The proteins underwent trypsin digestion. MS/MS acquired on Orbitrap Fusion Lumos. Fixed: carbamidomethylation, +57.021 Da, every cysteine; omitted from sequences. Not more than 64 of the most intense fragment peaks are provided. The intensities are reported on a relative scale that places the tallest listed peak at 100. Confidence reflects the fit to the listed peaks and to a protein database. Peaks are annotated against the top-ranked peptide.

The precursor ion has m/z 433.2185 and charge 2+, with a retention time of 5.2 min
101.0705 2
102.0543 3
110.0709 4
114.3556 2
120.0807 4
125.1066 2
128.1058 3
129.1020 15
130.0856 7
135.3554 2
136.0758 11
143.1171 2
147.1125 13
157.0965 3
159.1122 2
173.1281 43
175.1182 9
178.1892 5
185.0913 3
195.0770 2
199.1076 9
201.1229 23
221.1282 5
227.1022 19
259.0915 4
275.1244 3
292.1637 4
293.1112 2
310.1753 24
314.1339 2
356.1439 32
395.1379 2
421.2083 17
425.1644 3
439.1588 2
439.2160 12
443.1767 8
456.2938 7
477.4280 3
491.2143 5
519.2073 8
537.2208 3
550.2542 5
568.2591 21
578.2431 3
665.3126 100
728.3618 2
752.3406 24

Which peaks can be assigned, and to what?
y1 +K = 147.1125; y2 +Y = 310.1753; y3 +E = 439.2160; y4 +E = 568.2591; y5 +P = 665.3126; y6 +S = 752.3406; b2 +IS = 201.1229; y1-H2O = 129.1020; y1-NH3 = 130.0856; y2-H2O = 292.1637; y3-H2O = 421.2083; y4-H2O = 550.2542; a2 = 173.1281; internal-SP-CO = 157.0965; internal-SP = 185.0913; internal-PE-CO = 199.1076; internal-PE = 227.1022; internal-EE = 259.0915; internal-EY = 293.1112; internal-SPE = 314.1339; internal-PEE = 356.1439; internal-SPEE = 443.1767; internal-PEEY = 519.2073; imm. E = 102.0543; imm. Y = 136.0758

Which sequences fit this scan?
{"ISPEEYK": "almost certain, 99%"}

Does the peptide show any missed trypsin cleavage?
No.